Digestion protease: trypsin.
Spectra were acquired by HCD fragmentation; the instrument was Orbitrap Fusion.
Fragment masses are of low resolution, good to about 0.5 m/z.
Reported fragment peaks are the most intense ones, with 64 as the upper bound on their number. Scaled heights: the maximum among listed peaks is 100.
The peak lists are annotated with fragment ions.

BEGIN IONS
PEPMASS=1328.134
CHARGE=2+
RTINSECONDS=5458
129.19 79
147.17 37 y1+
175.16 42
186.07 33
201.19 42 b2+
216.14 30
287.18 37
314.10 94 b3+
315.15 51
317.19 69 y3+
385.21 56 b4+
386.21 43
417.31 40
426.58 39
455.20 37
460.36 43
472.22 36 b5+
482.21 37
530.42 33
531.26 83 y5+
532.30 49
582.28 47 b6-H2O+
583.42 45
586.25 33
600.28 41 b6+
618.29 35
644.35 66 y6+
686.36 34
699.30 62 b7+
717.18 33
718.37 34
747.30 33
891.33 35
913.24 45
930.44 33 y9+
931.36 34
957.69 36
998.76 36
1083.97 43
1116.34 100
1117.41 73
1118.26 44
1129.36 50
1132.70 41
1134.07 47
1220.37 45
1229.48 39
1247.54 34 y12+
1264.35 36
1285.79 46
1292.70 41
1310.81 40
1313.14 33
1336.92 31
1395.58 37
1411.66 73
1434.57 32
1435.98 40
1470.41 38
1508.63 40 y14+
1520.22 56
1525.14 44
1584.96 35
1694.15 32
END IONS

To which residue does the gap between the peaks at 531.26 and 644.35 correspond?
The difference is 113.09, which corresponds to leucine or isoleucine (L/I), residue mass 113.08.

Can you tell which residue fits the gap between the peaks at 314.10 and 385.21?
Measured gap 71.11 versus residue mass 71.04: a match to alanine (A).

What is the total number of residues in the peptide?
It contains 24 residues.

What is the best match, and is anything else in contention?
#1 SLIASQVWDM[+15.9949]NFDSDTNAIDVAVK | near certain